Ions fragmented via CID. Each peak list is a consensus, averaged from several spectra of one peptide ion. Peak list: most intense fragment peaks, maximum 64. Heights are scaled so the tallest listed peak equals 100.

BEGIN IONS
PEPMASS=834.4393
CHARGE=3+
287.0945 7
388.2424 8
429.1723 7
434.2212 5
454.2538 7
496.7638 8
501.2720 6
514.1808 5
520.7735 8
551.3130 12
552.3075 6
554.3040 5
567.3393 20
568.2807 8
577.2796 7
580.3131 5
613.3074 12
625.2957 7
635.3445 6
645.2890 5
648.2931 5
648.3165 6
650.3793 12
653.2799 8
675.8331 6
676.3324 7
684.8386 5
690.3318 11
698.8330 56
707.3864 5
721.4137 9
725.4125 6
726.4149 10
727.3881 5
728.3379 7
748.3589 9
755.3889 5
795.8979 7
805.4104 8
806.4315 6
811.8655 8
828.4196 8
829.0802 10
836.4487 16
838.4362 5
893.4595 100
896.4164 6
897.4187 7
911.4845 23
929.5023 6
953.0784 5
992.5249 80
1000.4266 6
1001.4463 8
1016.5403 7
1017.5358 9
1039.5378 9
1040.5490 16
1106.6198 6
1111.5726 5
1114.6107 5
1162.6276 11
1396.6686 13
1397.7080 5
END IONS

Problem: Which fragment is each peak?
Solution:
y4	388.2424
y5	551.3130
y6	650.3793
y7	721.4137
y8	836.4487
y9	893.4595
y10	992.5249
y10++	496.7638
y12	1162.6276
y16++	795.8979
b5	454.2538
b6	567.3393
b8	725.4125
b9	911.4845
b10	1039.5378
b14	1396.6686
b8-H2O	707.3864
precursor-H2O+++	828.4196
int(DNG)	287.0945
int(QADN)	429.1723
y5 isotope	552.3075

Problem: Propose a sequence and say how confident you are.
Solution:
#1 IPSVGLGTWQADNGLVGDAVYAAVK (0.99)

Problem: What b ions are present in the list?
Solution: b5, b6, b8, b9, b10 and b14.

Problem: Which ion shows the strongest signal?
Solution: The signal at m/z 893.4595 is annotated y9: the last 9 residues (GDAVYAAVK), charge 1+.